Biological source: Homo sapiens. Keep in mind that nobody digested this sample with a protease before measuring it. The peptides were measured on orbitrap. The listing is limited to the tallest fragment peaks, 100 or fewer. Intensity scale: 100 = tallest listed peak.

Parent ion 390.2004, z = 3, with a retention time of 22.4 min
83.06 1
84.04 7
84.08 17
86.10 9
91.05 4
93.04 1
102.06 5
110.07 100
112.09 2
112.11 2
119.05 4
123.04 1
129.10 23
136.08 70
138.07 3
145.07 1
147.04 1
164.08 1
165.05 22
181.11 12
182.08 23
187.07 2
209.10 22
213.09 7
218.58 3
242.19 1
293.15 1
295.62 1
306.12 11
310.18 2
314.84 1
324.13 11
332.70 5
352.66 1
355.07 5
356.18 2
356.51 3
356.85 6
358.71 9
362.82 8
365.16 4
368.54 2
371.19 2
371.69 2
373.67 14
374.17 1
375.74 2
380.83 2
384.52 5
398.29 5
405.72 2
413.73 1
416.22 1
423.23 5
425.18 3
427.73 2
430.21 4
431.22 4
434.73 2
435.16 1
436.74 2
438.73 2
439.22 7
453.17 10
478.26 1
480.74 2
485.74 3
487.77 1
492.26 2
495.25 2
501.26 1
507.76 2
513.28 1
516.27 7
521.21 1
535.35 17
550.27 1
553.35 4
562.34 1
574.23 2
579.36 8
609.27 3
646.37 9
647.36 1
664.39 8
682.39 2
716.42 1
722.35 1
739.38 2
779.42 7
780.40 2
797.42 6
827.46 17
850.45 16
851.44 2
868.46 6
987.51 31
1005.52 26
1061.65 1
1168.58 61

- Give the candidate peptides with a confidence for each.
  HADEHRLKY
Match confidence: 99%
Could also be: n/a

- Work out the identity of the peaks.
  110.07 is Imm-H | 136.08 is Imm-Y | 1168.58 is precursor | 987.51 is b8 | 182.08 is y1 | 209.10 is b2 | 84.08 is Imm-K-17 | 535.35 is HRLK internal | 827.46 is y6-18 | 373.67 is b6^2+ | 181.11 is a2 | 324.13 is b3 | 306.12 is b3-18 | 453.17 is b4 | 358.71 is y5^2+ | 86.10 is Imm-L/I | 579.36 is y4 | 84.04 is Imm-E-18 | 516.27 is y8^2+ | 102.06 is Imm-E | 423.23 is y6^2+ | 398.29 is RLK internal | 384.52 is precursor-17^3+ | 365.16 is b6-17^2+ | 430.21 is b7^2+ | 485.74 is b8-17^2+ | 425.18 is a4 | 480.74 is y7^2+ | 507.76 is y8-17^2+ | 310.18 is y2 | 112.09 is Imm-R-17 | 187.07 is AD internal | 716.42 is y5 | 562.34 is y4-17 | 435.16 is b4-18 | 293.15 is y2-17 | 242.19 is LK internal | 295.62 is b5^2+

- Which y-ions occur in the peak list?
  y1, y2, y4, y5, y6, y7 and y8.

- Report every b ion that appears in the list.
  b2, b3, b4, b5, b6, b7 and b8.

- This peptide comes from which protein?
  Ectonucleoside triphosphate diphosphohydrolase 7 (ENTPD7, Q9NQZ7), residues 467 to 475.

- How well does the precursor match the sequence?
  Compared with the calculated m/z (390.2001), the error amounts to +0.7 ppm.